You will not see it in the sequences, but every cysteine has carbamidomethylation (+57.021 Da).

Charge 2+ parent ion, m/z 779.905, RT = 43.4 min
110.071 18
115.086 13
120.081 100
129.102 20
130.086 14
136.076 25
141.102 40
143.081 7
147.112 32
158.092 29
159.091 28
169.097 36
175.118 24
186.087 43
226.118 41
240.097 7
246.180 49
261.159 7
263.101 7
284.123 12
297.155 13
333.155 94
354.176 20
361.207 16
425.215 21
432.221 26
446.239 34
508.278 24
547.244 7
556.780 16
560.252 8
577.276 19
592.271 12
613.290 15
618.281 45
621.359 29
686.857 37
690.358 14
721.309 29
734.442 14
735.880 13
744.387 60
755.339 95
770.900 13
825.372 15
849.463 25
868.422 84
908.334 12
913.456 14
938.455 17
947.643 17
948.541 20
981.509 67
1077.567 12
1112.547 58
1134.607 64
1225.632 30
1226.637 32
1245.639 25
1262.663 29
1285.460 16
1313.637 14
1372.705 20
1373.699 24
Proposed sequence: APQQGEVDILFDVK, very likely, 90%
Calculated mass: 1557.8039 Da
Intensity explained: 52%
Bond coverage: 13 of 13
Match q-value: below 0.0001
Protein match: Coatomer subunit epsilon (NEZAVI_LOCUS15253, A0A9P0HRA5)
Position in protein: 2-15
Annotation: 120.08: Imm-F, 129.10: y1-H2O, 130.09: y1-NH3, 141.10: a2, 147.11: y1, 158.09: internal QG-CO, 169.10: b2, 186.09: internal QG, 226.12: internal PQ, 246.18: y2, 261.16: internal LF, 263.10: internal FD, 297.16: b3, 354.18: internal PQQ, 361.21: y3, 425.22: b4, 508.28: y4, 621.36: y5, 686.86: y12-H2O 2+, 734.44: y6, 735.88: y13-NH3 2+, 744.39: y13 2+, 770.90: parent-H2O 2+, 825.37: b8, 849.46: y7, 938.46: b9, 948.54: y8, 1077.57: y9, 1134.61: y10, 1245.64: y11-NH3, 1262.66: y11, 1313.64: b12, 1372.71: y12-H2O, 1373.70: y12-NH3
Likely co-fragmented peptide: DHPDAENEFDDWFESDSQR, 3+, precursor 780.31. Ions: 175.12: y1, 592.27: y5, 721.31: y6, 908.33: b8, 1285.46: b11

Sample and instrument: Sample: Nezara viridula. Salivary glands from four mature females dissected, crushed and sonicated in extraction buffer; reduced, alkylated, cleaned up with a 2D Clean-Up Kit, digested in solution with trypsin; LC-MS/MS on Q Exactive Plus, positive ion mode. Sample details: material: salivary glands; sex and stage: mature female; extract: soluble protein extract, trypsin digest. The protein sample was treated with trypsin for digestion. Spectra from Q Exactive Plus.